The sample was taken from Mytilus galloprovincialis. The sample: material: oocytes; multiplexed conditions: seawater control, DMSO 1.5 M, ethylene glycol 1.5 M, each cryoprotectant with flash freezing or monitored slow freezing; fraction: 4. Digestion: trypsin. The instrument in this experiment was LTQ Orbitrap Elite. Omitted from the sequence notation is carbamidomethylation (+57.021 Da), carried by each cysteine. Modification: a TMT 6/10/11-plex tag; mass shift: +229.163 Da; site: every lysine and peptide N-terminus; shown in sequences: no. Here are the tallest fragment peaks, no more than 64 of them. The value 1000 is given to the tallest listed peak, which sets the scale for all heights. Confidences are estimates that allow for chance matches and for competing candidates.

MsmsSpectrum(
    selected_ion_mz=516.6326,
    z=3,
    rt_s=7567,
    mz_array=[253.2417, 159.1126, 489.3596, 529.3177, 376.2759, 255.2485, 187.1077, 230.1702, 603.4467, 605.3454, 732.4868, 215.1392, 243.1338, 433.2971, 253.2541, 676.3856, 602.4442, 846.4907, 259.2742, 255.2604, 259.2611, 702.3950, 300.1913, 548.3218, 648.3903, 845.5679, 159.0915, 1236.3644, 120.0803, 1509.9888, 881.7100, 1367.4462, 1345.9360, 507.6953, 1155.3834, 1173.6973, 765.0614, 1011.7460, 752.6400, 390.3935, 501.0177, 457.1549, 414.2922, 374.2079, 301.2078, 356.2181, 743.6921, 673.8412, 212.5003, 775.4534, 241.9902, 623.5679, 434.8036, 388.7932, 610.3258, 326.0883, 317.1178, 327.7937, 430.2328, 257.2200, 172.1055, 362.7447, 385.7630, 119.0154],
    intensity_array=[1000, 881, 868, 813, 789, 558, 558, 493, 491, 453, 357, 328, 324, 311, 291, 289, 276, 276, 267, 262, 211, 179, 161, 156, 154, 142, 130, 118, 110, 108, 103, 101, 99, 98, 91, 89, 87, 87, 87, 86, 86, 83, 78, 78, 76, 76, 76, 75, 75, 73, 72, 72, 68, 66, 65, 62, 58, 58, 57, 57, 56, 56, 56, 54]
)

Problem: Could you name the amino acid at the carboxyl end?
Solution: It is lysine (K).

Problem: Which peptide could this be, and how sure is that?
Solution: ALDFVAPGN[+0.9840]GK - almost certain

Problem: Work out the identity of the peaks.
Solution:
b3	529.3177
y1	376.2759
tag ion	230.1702
y4	605.3454
y2	433.2971
b4	676.3856
b6	846.4907
y5	702.3950
y3	548.3218
a4	648.3903
immonium F	120.0803
b2	414.2922
b1	301.2078
b5	775.4534

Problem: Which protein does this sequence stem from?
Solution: Isocitrate dehydrogenase [NADP] (I1VYX6), residues 179 to 189; number of other genes with the same peptide: 3.

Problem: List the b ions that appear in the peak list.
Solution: b1, b2, b3, b4, b5 and b6.

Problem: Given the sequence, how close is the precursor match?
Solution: Against the calculated m/z of 516.6326, the error is -0.1 ppm.

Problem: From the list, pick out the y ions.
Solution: y1, y2, y3, y4 and y5.